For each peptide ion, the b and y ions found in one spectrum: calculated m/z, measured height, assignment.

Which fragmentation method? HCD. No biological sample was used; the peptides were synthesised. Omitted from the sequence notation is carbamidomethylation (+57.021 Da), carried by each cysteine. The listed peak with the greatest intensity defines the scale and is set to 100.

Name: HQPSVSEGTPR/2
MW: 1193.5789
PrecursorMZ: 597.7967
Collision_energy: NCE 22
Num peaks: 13
175.119 1 y1
266.125 86 b2
272.172 1 y2
430.241 2 y4
465.238 1 y9²⁺
529.267 14 y10²⁺
549.278 1 b5
559.283 1 y5
646.315 3 y6
745.384 1 y7
765.353 1 b7
929.469 100 y9
1057.527 3 y10

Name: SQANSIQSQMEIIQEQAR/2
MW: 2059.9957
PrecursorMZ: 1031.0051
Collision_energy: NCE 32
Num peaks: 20
175.119 11 y1
216.098 43 b2
246.156 12 y2
287.135 17 b3
374.215 22 y3
401.178 13 b4
488.210 21 b5
503.257 24 y4
601.294 11 b6
631.316 61 y5
744.400 54 y6
816.385 4 b8
857.484 32 y7
986.527 50 y8
1117.567 59 y9
1245.626 37 y10
1332.658 100 y11
1460.716 94 y12
1573.800 18 y13
1660.832 17 y14

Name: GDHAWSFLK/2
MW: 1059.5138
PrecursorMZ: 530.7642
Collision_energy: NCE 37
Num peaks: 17
147.113 96 y1
173.056 3 b2
260.197 45 y2
310.115 100 b3
327.635 3 b6²⁺
381.152 71 b4
407.265 18 y3
444.740 21 y7²⁺
494.297 27 y4
502.253 3 y8²⁺
567.231 21 b5
654.263 39 b6
680.377 25 y5
751.414 32 y6
801.331 17 b7
888.473 2 y7
914.416 2 b8

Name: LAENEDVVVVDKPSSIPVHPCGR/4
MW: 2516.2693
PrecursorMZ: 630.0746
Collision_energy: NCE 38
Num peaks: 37
175.119 11 y1
185.128 44 b2
232.140 4 y2
245.116 2 y4²⁺
313.645 19 y5²⁺
314.171 28 b3
392.171 5 y3
411.706 19 y7²⁺
428.214 3 b4
445.571 3 y12³⁺
468.248 2 y8²⁺
489.224 91 y4
511.764 3 y9²⁺
516.937 3 y14³⁺
549.959 7 y15³⁺
555.280 6 y10²⁺
557.257 6 b5
582.982 2 y16³⁺
603.806 26 y11²⁺
626.283 29 y5
656.343 4 b12²⁺
667.854 17 y12²⁺
672.284 2 b6
725.351 15 y6
725.367 15 y13²⁺
771.352 2 b7
774.901 8 y14²⁺
822.404 100 y7
824.435 19 y15²⁺
873.970 8 y16²⁺
935.488 8 y8
1022.520 7 y9
1109.552 5 y10
1143.575 4 b21²⁺
1206.605 49 y11
1334.700 5 y12
1449.727 4 y13

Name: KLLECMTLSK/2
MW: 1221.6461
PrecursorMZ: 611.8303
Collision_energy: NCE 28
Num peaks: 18
147.113 23 y1
234.145 30 y2
242.186 11 b2
347.229 7 y3
355.270 7 b3
438.720 4 b7²⁺
448.277 8 y4
484.313 7 b4
538.778 2 b9²⁺
579.317 7 y5
739.348 22 y6
775.384 5 b6
868.390 38 y7
876.432 11 b7
981.474 100 y8
989.516 17 b8
1076.548 17 b9
1094.558 71 y9

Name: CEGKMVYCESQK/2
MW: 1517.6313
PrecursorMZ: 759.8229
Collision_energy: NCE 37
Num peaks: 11
147.113 52 y1
290.081 100 b2
347.102 37 b3
362.203 48 y3
491.246 27 y4
651.277 39 y5
705.306 32 b6
814.340 67 y6
913.408 61 y7
1044.449 58 y8
1229.565 29 y10

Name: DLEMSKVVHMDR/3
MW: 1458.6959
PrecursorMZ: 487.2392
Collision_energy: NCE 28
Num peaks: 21
175.119 11 y1
229.118 27 b2
279.626 8 y4²⁺
290.146 4 y2
329.160 1 y5²⁺
358.161 9 b3
378.695 3 y6²⁺
421.186 14 y3
442.742 10 y7²⁺
486.258 30 y8²⁺
551.778 55 y9²⁺
558.245 25 y4
616.300 100 y10²⁺
643.299 1 b11²⁺
657.314 21 y5
672.842 3 y11²⁺
756.382 16 y6
803.397 4 b7
884.477 1 y7
902.465 3 b8
971.509 5 y8

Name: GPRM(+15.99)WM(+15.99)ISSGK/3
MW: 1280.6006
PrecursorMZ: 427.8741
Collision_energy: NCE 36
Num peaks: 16
147.113 37 y1
155.081 5 b2
156.095 2 b3²⁺
204.134 59 y2
229.613 1 b4²⁺
291.166 57 y3
311.183 19 b3
322.652 7 b5²⁺
378.198 100 y4
396.170 2 b6²⁺
458.218 17 b4
491.282 38 y5
496.228 4 b8²⁺
638.318 5 y6
644.297 17 b5
791.333 6 b6

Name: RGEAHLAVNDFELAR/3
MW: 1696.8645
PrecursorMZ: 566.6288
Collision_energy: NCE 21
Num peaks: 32
175.119 4 y1
246.156 2 y2
276.138 30 b5²⁺
318.179 2 y5²⁺
332.680 56 b6²⁺
343.172 5 b3
359.240 8 y3
368.198 100 b7²⁺
414.210 2 b4
417.733 62 b8²⁺
432.714 3 y7²⁺
474.754 27 b9²⁺
482.248 5 y8²⁺
488.283 9 y4
517.767 4 y9²⁺
532.268 35 b10²⁺
551.268 31 b5
574.309 12 y10²⁺
605.802 5 b11²⁺
635.351 25 y5
664.353 5 b6
670.323 6 b12²⁺
678.357 6 y12²⁺
726.865 4 b13²⁺
735.390 5 b7
750.378 18 y6
762.384 2 b14²⁺
834.458 3 b8
864.421 44 y7
963.489 30 y8
1034.526 21 y9
1147.611 4 y10

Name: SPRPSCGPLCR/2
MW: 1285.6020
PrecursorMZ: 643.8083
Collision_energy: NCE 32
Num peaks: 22
175.119 68 y1
185.092 10 b2
335.150 5 y2
341.193 42 b3
371.669 4 b7²⁺
420.195 10 b8²⁺
473.715 14 y8²⁺
476.737 5 b9²⁺
525.278 4 b5
545.286 6 y4
551.766 28 y9²⁺
556.752 8 b10²⁺
600.292 14 y10²⁺
602.308 9 y5
685.309 7 b6
742.330 19 b7
762.339 5 y6
839.383 2 b8
849.371 6 y7
946.423 100 y8
952.467 26 b9
1112.498 12 b10

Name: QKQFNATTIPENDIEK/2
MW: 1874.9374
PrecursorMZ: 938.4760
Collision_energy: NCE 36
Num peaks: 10
147.113 6 y1
257.161 11 b2
276.155 6 y2
385.219 18 b3
389.239 4 y3
504.266 5 y4
618.309 12 y5
844.405 100 y7
874.447 4 y15²⁺
1491.733 4 y13